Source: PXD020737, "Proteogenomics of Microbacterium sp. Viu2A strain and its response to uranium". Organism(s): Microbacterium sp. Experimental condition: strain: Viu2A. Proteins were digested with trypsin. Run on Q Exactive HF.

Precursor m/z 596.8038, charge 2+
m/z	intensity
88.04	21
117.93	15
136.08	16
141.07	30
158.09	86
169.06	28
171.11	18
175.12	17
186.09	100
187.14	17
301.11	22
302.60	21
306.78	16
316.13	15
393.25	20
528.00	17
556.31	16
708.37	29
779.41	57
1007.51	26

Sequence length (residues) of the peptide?
It has 10 residues.

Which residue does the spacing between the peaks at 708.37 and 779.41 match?
The two peaks differ by 71.04; this matches alanine (A), residue mass 71.04.

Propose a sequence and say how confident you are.
NADLAWEFVK - 0.99

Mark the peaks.
88.04 is D immonium; 158.09 is a2; 169.06 is b2-NH3; 186.09 is b2; 301.11 is b3; 316.13 is WE internal; 393.25 is y3; 708.37 is y5; 779.41 is y6; 1007.51 is y8